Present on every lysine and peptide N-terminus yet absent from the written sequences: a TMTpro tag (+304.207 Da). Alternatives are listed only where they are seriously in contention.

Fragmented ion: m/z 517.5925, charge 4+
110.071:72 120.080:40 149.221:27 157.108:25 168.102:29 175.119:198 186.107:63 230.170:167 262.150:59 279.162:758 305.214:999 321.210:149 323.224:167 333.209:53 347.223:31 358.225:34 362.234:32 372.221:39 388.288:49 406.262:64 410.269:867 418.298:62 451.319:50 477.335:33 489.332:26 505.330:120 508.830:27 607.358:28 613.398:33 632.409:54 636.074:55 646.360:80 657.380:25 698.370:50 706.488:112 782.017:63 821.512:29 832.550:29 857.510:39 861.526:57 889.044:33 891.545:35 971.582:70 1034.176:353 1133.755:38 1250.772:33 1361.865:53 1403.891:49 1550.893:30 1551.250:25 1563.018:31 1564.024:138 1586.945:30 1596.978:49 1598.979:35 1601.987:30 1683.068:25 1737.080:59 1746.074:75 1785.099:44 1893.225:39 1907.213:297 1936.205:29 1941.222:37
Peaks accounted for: y1+ 175.119 | y3+ 706.488 | y4+ 821.512 | y7+++ 489.332 | y8+ 1563.018 | y8++ 782.017 | b1+ 406.262 | b2+ 505.330 | b5+ 1133.755 | b7+ 1361.865 | b9+ 1893.225 | y1-H2O+ 157.108 | a2+ 477.335 | parent++ 1034.176 | whole tag 305.214
Peptide call: TVPVKIDKVR
Confidence: 90%
Mods: only the fixed ones
Molecular formula: C76[13C]21H170N18[15N]6O23
Bonds covered: 7 of 9
Protein match: Signal recognition particle subunit SRP68 (Srp68, Q8BMA6)
Protein's organism: Mus musculus

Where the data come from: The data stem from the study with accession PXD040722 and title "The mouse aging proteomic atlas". Sample from Mus musculus. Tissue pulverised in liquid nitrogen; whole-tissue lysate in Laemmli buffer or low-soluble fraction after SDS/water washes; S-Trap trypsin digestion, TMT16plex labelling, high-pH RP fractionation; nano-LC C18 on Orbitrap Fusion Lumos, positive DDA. Experimental condition: strain: C57BL/6J; genotype: wild type; mixed in run: ages 6, 15, 24 and 30 months. The proteins had been digested by trypsin. Acquisition was done on Orbitrap Fusion Lumos.